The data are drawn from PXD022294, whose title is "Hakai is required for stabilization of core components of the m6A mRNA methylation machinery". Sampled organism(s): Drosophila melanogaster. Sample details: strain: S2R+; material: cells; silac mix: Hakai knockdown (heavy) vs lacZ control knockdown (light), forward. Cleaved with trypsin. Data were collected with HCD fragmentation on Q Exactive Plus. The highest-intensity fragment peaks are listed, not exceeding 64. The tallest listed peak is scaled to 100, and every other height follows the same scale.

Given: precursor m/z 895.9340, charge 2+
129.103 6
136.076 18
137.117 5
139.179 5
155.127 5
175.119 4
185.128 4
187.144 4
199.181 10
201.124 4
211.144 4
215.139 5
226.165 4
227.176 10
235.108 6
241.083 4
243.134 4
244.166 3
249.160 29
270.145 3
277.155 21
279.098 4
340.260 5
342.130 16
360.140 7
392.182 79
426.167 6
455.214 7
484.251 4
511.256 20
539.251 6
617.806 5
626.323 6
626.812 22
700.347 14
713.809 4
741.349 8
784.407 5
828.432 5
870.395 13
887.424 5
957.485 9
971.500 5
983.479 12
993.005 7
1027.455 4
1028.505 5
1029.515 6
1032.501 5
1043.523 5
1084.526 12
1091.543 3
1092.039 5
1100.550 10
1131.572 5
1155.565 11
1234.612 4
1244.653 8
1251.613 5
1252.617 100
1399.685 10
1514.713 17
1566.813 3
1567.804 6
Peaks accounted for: 1252.617 (y12+) | 392.182 (b3+) | 249.160 (a2+) | 626.812 (y12++) | 277.155 (b2+) | 511.256 (a4+) | 136.076 (imm(Y)) | 1514.713 (y14+) | 700.347 (y13++) | 870.395 (y8+) | 1084.526 (y10+) | 983.479 (y9+) | 1155.565 (y11+) | 1399.685 (y13+) | 741.349 (y7+) | 539.251 (b4+) | 626.323 (y6+) | 426.167 (YDF internal) | 1032.501 (b9-H2O+) | 617.806 (y12-H2O++) | 215.139 (TL internal) | 137.117 (y1-H2O+) | 155.127 (y1+) | 887.424 (precursor-NH3++) | 243.134 (LE internal) | 279.098 (YD internal) | 187.144 (TL-CO internal) | 1234.612 (y12-H2O+) | 226.165 (y2+) | 484.251 (y4+) | 270.145 (PAT internal)
Proposed peptides:
* IYDFPATLEDAAEEAK[+8.0142], near certain, 99%
Chemical formula: C74[13C]6H119N15[15N]2O29; Calculated monoisotopic mass: 1789.8502 Da; Error: +1.8 ppm; Explained intensity: 70%; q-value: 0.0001; Protein: Protein peanut (pnut, P40797); Residues: 315-330; Species: Drosophila melanogaster; Observed mass: 1789.853 Da